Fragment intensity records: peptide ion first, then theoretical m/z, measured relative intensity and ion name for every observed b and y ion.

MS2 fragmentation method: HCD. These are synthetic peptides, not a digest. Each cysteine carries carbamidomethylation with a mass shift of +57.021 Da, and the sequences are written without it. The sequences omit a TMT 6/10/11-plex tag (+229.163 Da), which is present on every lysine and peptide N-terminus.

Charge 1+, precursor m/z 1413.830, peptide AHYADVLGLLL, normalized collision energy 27
[301.207 3] = b1
[438.266 19] = b2
[601.330 27] = b3
[672.367 23] = b4
[787.394 76] = b5
[886.462 70] = b6
[999.546 85] = b7
[1056.568 41] = b8
[1113.630 12] = y10
[1169.652 100] = b9
[1282.736 84] = b10

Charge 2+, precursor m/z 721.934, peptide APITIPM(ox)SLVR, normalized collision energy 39
[175.119 27] = y1
[274.187 2] = y2
[301.207 100] = b1
[387.271 6] = y3
[398.260 5] = b2
[474.303 6] = y4
[511.344 9] = b3
[612.392 24] = b4
[718.392 5] = y6
[725.476 32] = b5
[932.523 2] = y8
[1142.660 6] = y10

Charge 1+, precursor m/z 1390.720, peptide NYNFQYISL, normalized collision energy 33
[344.213 35] = b1
[507.276 29] = b2
[621.319 61] = b3
[768.388 49] = b4
[896.446 100] = b5
[1059.510 66] = b6
[1172.594 23] = b7
[1259.626 7] = b8

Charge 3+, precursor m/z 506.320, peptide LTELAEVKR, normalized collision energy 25
[175.119 43] = y1
[266.692 3] = y2(2+)
[316.226 94] = y3(2+)
[343.254 10] = b1
[380.748 4] = y4(2+)
[416.266 3] = y5(2+)
[444.302 2] = b2
[472.808 100] = y6(2+)
[573.345 36] = b3
[587.853 16] = y8(2+)
[671.921 41] = b8(2+)
[686.429 12] = b4
[757.466 9] = b5
[886.508 23] = b6
[985.577 1] = b7

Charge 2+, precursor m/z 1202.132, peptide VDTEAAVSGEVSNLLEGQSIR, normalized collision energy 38
[175.119 29] = y1
[288.203 7] = y2
[329.239 39] = b1
[375.235 8] = y3
[444.266 100] = b2
[503.294 4] = y4
[545.313 21] = b3
[560.315 58] = y5
[674.356 58] = b4
[689.358 10] = y6
[701.370 1] = y13(2+)
[745.393 53] = b5
[802.442 9] = y7
[816.430 64] = b6
[915.498 37] = b7
[1002.531 8] = b8
[1029.569 4] = y9
[1059.552 3] = b9
[1116.601 9] = y10
[1188.595 12] = b10
[1215.669 10] = y11
[1287.663 5] = b11
[1344.712 2] = y12
[1374.695 1] = b12
[1401.733 9] = y13
[1488.738 23] = b13
[1587.834 7] = y15
[1601.822 2] = b14
[1658.871 6] = y16
[1729.908 6] = y17
[1858.950 1] = y18
[1959.998 2] = y19

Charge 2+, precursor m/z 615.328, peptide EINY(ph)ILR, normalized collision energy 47
[175.119 88] = y1
[288.203 13] = y2
[359.213 53] = b1
[401.287 6] = y3
[472.297 33] = b2
[586.340 100] = b3
[644.317 4] = y4
[758.360 5] = y5
[829.369 25] = b4
[871.444 8] = y6
[942.453 3] = b5

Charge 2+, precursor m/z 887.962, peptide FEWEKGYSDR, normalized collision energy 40
[175.119 100] = y1
[290.146 7] = y2
[377.178 8] = y3
[377.239 35] = b1
[477.764 7] = y6(2+)
[506.281 68] = b2
[540.241 6] = y4
[589.834 7] = b5(2+)
[597.263 19] = y5
[618.345 6] = b6(2+)
[635.325 7] = y8(2+)
[692.361 22] = b3
[699.877 9] = b7(2+)
[800.906 29] = b9(2+)
[821.403 32] = b4
[954.521 25] = y6
[1083.563 7] = y7
[1178.661 3] = b5
[1269.642 20] = y8
[1398.685 11] = y9
[1600.805 24] = b9